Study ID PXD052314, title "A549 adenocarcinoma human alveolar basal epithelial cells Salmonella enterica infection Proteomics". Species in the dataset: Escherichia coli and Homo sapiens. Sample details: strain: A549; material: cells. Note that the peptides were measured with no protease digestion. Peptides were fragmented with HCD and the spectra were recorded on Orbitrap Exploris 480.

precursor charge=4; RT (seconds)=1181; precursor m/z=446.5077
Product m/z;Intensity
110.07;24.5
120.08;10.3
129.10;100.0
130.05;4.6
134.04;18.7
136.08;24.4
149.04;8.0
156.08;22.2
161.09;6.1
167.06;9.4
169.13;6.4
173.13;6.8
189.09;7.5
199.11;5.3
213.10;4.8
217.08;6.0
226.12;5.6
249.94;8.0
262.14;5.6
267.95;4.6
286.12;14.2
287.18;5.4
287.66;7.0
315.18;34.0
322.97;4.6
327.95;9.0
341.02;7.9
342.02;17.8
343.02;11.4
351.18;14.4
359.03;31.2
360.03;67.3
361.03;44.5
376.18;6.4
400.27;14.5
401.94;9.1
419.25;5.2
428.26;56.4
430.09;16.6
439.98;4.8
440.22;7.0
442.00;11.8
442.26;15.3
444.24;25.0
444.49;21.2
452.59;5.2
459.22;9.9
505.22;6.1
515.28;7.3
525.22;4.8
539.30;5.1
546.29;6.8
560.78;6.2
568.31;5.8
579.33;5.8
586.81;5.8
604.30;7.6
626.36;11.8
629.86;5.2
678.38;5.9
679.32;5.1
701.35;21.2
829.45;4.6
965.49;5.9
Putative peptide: RSALPTKTVKPVENKD 99%
Theoretical neutral mass: 1781.9999 Da | Intensity explained: 31% | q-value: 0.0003 | From protein: Zinc finger HIT domain-containing protein 3 (ZNHIT3, Q15649) | Protein positions: 54-69 | Taxon: Homo sapiens
Interpreted peaks: 428.26 is b4+, 315.18 is b3+, 701.35 is y6+, 134.04 is y1+, 442.26 is p-NH3++++, 400.27 is a4+, 351.18 is y6++, 626.36 is b6+, 442.00 is p-H2O++++, 604.30 is y5+, 515.28 is y9++, 376.18 is y3+, 505.22 is y4+, 678.38 is y12++, 568.31 is internal PVENK, 579.33 is y10++, 262.14 is y2+, 287.18 is a3+, 629.86 is y11++, 419.25 is b8-H2O++, 452.59 is y12+++, 829.45 is y7+